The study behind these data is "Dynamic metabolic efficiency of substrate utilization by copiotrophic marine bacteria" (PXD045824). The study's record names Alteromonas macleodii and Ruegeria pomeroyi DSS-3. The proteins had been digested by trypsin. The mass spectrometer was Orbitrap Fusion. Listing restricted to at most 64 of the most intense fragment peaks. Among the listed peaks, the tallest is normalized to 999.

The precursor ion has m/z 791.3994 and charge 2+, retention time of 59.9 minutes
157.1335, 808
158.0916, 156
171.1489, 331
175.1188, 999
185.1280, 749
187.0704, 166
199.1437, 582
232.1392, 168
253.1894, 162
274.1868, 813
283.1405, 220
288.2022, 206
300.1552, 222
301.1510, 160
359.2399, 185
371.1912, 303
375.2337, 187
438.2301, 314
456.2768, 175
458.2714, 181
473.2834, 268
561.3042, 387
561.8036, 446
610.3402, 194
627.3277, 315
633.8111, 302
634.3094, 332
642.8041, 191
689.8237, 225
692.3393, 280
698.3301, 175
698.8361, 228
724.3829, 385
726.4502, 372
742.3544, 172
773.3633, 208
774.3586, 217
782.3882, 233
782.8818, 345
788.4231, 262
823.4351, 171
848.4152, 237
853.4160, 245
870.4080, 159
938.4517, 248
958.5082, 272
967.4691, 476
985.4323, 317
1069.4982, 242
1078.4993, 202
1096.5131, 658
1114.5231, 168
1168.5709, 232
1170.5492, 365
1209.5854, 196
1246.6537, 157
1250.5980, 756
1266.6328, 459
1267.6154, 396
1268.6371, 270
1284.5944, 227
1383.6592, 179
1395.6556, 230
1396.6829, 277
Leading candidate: KGDIVMDKDEYIR
Posterior probability: 0.95
Modified residues: none; Formula: C68H112N18O23S; Intensity explained: 23%; Bonds covered: 8 of 12; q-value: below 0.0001; Protein match: Acetyl-CoA acetyltransferase (phbA, Q5LXA8); Measured neutral mass: 1580.784 Da; Order not shown by the fragments: K1-G2, K8-Y11
Identified fragments:
y1	175.1188
p-NH3^2	782.8818
b6-NH3	627.3277
y11	1396.6829
y7	938.4517
y8	1069.4982
p-H2O^2	782.3882
y9	1168.5709
y11^2	698.8361
y11-H2O^2	689.8237
b3-H2O	283.1405
y2	288.2022
b7-NH3	742.3544
y6	823.4351
b10-NH3	1114.5231
b3	301.1510
y1-NH3	158.0916
Apparently also in the isolation window: VVVNGKDQDAYFAR/2 at m/z 791.40, with b2 199.1437, y7 870.4080, y8 985.4323, y10 1170.5492, y11 1284.5944, y12 1383.6592